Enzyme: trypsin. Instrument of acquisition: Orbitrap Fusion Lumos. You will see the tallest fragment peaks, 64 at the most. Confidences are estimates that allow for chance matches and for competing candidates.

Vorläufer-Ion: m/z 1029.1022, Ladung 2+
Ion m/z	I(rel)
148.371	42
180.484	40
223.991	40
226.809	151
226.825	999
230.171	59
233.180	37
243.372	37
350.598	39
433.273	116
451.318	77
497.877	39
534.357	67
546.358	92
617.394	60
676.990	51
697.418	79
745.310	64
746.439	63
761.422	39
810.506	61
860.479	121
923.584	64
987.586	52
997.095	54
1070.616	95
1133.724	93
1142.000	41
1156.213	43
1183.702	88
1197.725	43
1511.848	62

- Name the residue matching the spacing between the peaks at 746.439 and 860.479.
  Delta = 114.040; match: asparagine (N) (residue mass 114.043).

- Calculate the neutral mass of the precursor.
  That works out to 2056.190 Da: (m/z − 1.00728) × 2.

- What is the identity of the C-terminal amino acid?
  K (lysine).

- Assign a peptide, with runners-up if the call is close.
  1. [+304.2071]-QIAENPILLYM[+15.9949]K[+304.2071] (0.99)

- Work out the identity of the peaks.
  451.318 -> y1 +K[+304.2071]; 761.422 -> y3 +YM[+15.9949]; 987.586 -> y5 +LL; 1197.725 -> y7 +PI; 1511.848 -> y10 +AEN; 433.273 -> b1 +[+304.2071]-Q; 546.358 -> b2 +I; 617.394 -> b3 +A; 746.439 -> b4 +E; 860.479 -> b5 +N; 1070.616 -> b7 +PI; 1183.702 -> b8 +L; 534.357 -> y2-64; 697.418 -> y3-64; 810.506 -> y4-64; 923.584 -> y5-64; 1133.724 -> y7-64